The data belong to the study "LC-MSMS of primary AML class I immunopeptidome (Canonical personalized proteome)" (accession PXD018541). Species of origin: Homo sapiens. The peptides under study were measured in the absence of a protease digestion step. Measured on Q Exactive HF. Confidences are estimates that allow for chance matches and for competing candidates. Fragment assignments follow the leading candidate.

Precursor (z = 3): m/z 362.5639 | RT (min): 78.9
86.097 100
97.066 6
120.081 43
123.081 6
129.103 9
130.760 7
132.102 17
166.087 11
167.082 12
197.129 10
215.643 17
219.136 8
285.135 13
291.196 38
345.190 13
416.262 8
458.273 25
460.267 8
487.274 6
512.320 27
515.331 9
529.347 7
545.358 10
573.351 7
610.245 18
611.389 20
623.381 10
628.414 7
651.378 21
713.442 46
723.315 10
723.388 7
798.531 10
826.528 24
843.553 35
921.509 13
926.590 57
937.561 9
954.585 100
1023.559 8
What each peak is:
132.102	y1 +L
529.347	y4 +RLQ
628.414	y5 +V
345.190	b3 +SRT
458.273	b4 +L
713.442	b6 +VR
826.528	b7 +L
954.585	b8 +Q
512.320	y4-NH3
611.389	y5-NH3
937.561	b8-NH3
798.531	a7
926.590	a8
86.097	imm. L/I
Top hit: SRTLVRLQL (high, 99%)
PTMs: none
Formula: C47H88N16O13
Precursor error: -1.7 ppm
Matched intensity: 57%
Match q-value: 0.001
Source protein: Ras-related protein Rab-32 (RAB32, Q13637)
Residues: 71-79
Order not shown by the fragments: S1-T3